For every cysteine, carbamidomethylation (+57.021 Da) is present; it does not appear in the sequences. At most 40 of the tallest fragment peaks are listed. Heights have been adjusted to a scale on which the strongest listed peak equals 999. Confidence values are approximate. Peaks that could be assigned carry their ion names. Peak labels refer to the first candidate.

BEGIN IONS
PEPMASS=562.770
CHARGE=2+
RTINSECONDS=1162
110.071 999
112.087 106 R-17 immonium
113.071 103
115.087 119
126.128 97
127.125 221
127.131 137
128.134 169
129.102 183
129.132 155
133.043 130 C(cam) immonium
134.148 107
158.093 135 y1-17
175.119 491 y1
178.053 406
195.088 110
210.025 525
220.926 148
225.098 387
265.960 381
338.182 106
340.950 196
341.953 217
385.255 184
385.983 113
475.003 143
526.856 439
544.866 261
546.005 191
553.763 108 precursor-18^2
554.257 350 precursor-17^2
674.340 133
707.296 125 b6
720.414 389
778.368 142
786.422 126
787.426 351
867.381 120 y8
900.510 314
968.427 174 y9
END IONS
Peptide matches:
- RTMASCVGSR - 90%
Mods: only the fixed ones
Elemental formula: C42H77N17O15S2
Calculated monoisotopic mass: 1123.5226 Da
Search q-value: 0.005
Organism: Mus musculus
Precursor neutral mass: 1123.525 Da
Residues the ladder does not order: M3-C6, V7-S9

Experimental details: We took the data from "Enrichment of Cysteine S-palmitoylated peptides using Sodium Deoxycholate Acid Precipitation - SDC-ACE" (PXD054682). Organisms in this study: Acyrthosiphon pisum and Mus musculus. Carbonate membrane enrichment, NEM blocking of free cysteines, Lys-C/trypsin digestion, TMTpro labelling, SDC acid precipitation, DTT de-palmitoylation and iodoacetamide alkylation, high-pH RP fractionation into 20 fractions; nanoLC C18, Orbitrap Exploris 480, HCD. Recorded for this sample: material: tissue membrane protein fraction (pooled TMT mix of six tissues); tmt channels: kidney, heart, brain, liver, brown adipose tissue, white adipose tissue (2 replicates each), tissue mixture; extract: SDC-ACE enriched de-palmitoylated peptides; method: TMTpro labelling, high pH RP fractionation, Orbitrap Exploris 480, HCD; fraction: high pH fraction 02. Protease: trypsin. Fragmentation was done with HCD.